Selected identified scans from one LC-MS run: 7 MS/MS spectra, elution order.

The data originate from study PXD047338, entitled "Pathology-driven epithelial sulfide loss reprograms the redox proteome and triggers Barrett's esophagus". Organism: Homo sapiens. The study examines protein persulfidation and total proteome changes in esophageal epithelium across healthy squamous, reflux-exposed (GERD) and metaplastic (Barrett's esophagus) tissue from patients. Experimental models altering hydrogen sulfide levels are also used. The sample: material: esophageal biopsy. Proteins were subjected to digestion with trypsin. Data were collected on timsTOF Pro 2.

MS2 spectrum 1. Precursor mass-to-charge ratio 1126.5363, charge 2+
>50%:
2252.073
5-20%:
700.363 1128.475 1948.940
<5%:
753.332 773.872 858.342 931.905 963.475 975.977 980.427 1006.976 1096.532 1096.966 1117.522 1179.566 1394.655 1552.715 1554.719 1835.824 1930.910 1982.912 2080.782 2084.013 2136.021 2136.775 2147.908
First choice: APAPSKPGESQESQGTPGELPST, fairly confident, 90%
Share of listed intensity explained: 82%
Protein's organism: Homo sapiens
Order not shown by the fragments: A1-P2, P4-E12, S13-Q14, G15-T16, P17-E19, P21-T23
Ion assignments: 700.363 [y7]; 1006.976 [y20 2+]; 2084.013 [y21 +A]; 1179.566 [b12]; 1394.655 [b14 +SQ]; 1552.715 [b16 +GT]; 1835.824 [b19 +PGE]; 1948.940 [b20 +L]; 1930.910 [b20-H2O]; 1117.522 [prec-H2O 2+]; 2252.073 [prec]

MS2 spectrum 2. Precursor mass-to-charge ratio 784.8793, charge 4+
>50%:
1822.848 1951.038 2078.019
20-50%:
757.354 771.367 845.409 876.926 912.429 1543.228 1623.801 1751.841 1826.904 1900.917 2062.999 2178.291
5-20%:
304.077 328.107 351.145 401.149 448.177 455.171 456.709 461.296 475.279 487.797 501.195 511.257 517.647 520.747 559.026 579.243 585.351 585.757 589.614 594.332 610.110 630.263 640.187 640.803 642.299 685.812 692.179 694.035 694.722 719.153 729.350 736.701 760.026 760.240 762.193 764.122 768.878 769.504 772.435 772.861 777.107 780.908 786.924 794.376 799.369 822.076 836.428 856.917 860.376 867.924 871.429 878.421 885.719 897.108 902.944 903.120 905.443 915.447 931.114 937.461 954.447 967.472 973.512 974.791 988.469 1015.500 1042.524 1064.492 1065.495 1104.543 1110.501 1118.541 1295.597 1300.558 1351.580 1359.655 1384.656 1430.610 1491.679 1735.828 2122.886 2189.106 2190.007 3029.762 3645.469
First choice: NTNTINNGTQQQAQSM[+15.9949]TTTIKPGDDWKK, fairly confident, 90%
Share of listed intensity explained: 15%
Protein's organism: Homo sapiens
Order not shown by the fragments: N1-A13, M16-T18, T19-I20, P22-D25, W26-K28
Ion assignments: 461.296 [y3 +WKK]; 845.409 [y7]; 973.512 [y8 +K]; 594.332 [y10 2+ +TI]; 768.878 [y13 2+ +M[+15.9949]TT]; 1623.801 [y14 +S]; 1751.841 [y15 +Q]; 867.924 [y15-NH3 2+]; 902.944 [y16-H2O 2+]; 967.472 [y17-NH3 2+]; 2189.106 [y19-H2O]; 2190.007 [y19-NH3]; 912.429 [b9-H2O]

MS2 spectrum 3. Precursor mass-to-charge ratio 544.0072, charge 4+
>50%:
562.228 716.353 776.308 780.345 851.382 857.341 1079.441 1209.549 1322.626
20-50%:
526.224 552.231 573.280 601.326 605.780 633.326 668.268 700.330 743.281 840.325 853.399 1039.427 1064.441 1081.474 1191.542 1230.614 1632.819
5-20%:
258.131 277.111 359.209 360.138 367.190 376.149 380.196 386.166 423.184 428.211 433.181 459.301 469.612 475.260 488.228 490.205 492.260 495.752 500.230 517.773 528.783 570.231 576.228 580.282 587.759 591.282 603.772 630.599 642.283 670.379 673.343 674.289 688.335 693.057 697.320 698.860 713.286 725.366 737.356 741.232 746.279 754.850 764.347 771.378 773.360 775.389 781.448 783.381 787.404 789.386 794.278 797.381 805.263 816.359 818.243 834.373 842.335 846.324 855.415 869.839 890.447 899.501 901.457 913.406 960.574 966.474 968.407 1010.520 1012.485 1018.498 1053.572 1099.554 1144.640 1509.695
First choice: M[+15.9949]REEYDKIQIADLM[+15.9949]EEK, confident, 99%
Share of listed intensity explained: 32%
Protein's organism: Homo sapiens
Order not shown by the fragments: M1-E3, Y5-D6, M14-K17
Ion assignments: 552.231 [y4]; 780.345 [y6 +DL]; 851.382 [y7 +A]; 433.181 [b3 +M[+15.9949]RE]; 562.228 [b4 +E]; 840.325 [b6 +YD]; 968.407 [b7 +K]; 1081.474 [b8 +I]; 1209.549 [b9 +Q]; 1322.626 [b10 +I]; 754.850 [b12 2+ +AD]; 716.353 [y12-NH3 2+]; 797.381 [y13-H2O 2+]; 1191.542 [b9-H2O]; 688.335 [b11-H2O 2+]; 376.149 [internal DLM[+15.9949]]; 428.211 [internal QIAD]

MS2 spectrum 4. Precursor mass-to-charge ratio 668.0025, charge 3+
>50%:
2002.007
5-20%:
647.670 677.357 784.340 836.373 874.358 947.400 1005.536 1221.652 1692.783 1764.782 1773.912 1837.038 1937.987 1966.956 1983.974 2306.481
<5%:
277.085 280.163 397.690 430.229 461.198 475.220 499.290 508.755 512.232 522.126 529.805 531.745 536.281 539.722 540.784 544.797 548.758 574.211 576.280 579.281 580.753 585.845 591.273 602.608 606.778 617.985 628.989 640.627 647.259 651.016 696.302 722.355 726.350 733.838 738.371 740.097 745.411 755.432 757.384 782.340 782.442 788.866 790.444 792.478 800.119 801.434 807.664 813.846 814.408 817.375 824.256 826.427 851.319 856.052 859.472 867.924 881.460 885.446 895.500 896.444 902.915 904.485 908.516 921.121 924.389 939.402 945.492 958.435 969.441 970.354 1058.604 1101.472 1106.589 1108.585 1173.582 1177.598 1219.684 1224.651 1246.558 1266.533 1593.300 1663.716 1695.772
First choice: NNKDSHSLTTNIM[+15.9949]EILR, fairly confident, 90%
Share of listed intensity explained: 12%
Protein's organism: Homo sapiens
Order not shown by the fragments: K3-H6, M13-R17
Ion assignments: 677.357 [y5]; 790.444 [y6 +I]; 904.485 [y7 +N]; 1005.536 [y8 +T]; 1106.589 [y9 +T]; 1219.684 [y10 +L]; 1773.912 [y15]; 696.302 [b6]; 606.778 [b11 2+]; 544.797 [y9-H2O 2+]; 757.384 [y13-NH3 2+]; 814.408 [y14-H2O 2+]

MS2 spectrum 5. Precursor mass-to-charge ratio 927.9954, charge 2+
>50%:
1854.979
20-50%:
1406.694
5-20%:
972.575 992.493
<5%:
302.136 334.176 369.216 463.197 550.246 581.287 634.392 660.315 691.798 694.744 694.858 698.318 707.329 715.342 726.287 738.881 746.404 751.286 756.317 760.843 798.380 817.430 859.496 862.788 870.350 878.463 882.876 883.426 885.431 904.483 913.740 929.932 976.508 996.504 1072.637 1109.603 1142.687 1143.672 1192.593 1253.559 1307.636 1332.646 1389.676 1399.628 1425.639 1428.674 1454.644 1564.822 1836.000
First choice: YKEEYAVLISEAQAIK, fairly confident, 90%
Share of listed intensity explained: 11%
Protein's organism: Homo sapiens
Order not shown by the fragments: Y1-E4, A6-V7, S10-K16
Ion assignments: 746.404 [y7]; 859.496 [y8 +I]; 972.575 [y9 +L]; 1142.687 [y11 +AV]; 550.246 [b4]; 883.426 [b7 +YAV]; 996.504 [b8 +L]; 1109.603 [b9 +I]; 1307.636 [b11-H2O]

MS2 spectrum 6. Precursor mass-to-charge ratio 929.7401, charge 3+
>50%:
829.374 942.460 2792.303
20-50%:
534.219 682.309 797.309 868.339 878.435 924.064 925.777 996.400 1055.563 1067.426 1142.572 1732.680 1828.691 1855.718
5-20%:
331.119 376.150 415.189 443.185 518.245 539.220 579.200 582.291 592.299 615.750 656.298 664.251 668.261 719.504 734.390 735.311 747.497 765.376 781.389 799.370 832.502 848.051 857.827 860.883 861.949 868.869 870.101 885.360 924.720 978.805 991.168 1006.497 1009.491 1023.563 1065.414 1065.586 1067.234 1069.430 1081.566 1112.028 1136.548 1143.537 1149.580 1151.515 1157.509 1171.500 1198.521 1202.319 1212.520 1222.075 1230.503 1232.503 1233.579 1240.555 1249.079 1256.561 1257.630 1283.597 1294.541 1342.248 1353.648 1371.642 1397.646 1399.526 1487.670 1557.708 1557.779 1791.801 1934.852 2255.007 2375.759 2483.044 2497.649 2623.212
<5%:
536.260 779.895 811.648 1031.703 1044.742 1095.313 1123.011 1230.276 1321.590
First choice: M[+15.9949]VEYEEAQAYADDNSLLFM[+15.9949]ETSAK, confident, 99%
Share of listed intensity explained: 47%
Protein's organism: Homo sapiens
Order not shown by the fragments: M1-E3, A11-D12, D13-N14, M19-T21, S22-K24
Ion assignments: 682.309 [y6]; 829.374 [y7 +F]; 415.189 [y7 2+]; 942.460 [y8 +L]; 1055.563 [y9 +L]; 1142.572 [y10 +S]; 1371.642 [y12 +DN]; 1557.708 [y14 +AD]; 860.883 [y15 2+ +Y]; 1791.801 [y16 +A]; 376.150 [b3 +M[+15.9949]VE]; 539.220 [b4 +Y]; 668.261 [b5 +E]; 797.309 [b6 +E]; 868.339 [b7 +A]; 996.400 [b8 +Q]; 1067.426 [b9 +A]; 1230.503 [b10 +Y]; 1732.680 [b15]; 2483.044 [b21]; 518.245 [y5-NH3]; 765.376 [y7-CH4SO]; 1353.648 [y12-H2O]; 1399.526 [b12-NH3]; 1828.691 [b16-NH3]; 924.064 [prec-NH3 3+]

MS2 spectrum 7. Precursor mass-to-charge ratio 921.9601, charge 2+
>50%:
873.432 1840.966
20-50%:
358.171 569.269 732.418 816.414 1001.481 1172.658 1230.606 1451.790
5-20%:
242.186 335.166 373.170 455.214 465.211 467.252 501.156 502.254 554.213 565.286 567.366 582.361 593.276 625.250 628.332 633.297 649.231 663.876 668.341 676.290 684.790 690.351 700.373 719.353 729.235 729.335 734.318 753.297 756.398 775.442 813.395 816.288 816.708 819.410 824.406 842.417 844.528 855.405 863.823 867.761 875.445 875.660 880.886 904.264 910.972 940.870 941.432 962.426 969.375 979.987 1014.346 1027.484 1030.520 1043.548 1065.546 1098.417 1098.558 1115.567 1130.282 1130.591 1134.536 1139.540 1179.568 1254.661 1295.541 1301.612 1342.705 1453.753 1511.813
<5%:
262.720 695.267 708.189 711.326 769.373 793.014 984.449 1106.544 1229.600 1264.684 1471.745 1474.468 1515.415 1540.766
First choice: [+42.0106]-TTQQIDLQGPGPWGFR, confident, 99%
Share of listed intensity explained: 24%
Protein's organism: Homo sapiens
Order not shown by the fragments: T1-Q3, G11-P12, W13-R16
Ion assignments: 565.286 [y4]; 719.353 [y6 +GP]; 816.414 [y7 +P]; 873.432 [y8 +G]; 1001.481 [y9 +Q]; 1229.600 [y11 +DL]; 1342.705 [y12 +I]; 373.170 [b3 +[+42.0106]-TTQ]; 729.335 [b6 +QID]; 842.417 [b7 +L]; 1027.484 [b9 +QG]; 984.449 [y9-NH3]; 711.326 [b6-H2O]; 824.406 [b7-H2O]; 1106.544 [b10-H2O]; 358.171 [internal TQQ]